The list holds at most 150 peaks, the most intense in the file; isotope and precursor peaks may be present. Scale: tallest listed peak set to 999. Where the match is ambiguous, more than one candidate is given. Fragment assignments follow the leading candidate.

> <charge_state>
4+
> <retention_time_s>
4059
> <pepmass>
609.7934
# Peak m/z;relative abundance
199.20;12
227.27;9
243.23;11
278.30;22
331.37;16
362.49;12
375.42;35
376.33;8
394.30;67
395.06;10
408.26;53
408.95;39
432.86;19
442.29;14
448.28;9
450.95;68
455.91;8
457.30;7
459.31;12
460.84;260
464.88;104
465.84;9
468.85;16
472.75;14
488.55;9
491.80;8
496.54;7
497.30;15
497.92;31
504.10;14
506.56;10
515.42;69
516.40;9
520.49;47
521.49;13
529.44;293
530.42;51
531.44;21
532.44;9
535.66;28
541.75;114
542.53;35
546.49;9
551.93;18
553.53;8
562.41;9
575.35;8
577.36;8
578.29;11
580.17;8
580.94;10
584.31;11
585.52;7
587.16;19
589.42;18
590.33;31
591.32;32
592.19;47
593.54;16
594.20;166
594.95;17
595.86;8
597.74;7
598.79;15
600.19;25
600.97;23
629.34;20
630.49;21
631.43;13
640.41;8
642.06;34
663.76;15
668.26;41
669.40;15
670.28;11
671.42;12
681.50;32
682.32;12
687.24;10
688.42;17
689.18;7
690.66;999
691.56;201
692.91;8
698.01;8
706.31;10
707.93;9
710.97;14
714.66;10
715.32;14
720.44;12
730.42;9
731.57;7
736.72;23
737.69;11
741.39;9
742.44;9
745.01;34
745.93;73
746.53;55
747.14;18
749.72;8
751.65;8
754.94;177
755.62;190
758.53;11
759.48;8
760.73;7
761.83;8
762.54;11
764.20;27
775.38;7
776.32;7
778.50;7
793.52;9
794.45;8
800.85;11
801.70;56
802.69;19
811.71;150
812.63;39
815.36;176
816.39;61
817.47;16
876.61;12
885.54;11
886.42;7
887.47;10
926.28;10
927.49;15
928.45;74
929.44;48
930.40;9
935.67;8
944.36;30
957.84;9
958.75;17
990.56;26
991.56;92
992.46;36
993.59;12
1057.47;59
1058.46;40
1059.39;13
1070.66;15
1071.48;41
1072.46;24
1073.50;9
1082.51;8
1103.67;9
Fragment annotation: 278.30 (y2 +MK), 591.32 (y10++), 642.06 (y11++ +T), 690.66 (y12++ +P), 460.84 (y12+++), 754.94 (y13++ +E), 811.71 (y14++ +I), 668.26 (b6), 815.36 (b7 +F), 408.26 (b7++), 928.45 (b8 +I), 464.88 (b8++), 1057.47 (b9 +E), 529.44 (b9++), 541.75 (y9++ or y14+++), 669.40 (b6 isotope), 816.39 (b7 isotope), 929.44 (b8 isotope), 1058.46 (b9 isotope)
Putative peptide: M[Oxidation]GDKGYFIEPTVFADVKDEMK
Chance of being right: 99%
Theoretical neutral mass: 2435.1389 Da
Intensity explained: 49%
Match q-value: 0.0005
Precursor neutral mass: 2435.144 Da

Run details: Sample species: Magallana gigas. The study asks how hypoxia-reoxygenation stress changes mitochondrial function and the mitochondrial proteome and phosphoproteome of the hypoxia-tolerant Pacific oyster. Gill mitochondria from oysters exposed to normoxia (control), 24 h hypoxia, or hypoxia followed by 1 h reoxygenation were analysed. Total mitochondrial proteome (n=3 per condition) and phosphoprotein-enriched fractions (n=5 per condition) were measured. The digestion used trypsin. Method used for fragmentation: CID. Expect fragment mass errors of up to 0.5 m/z.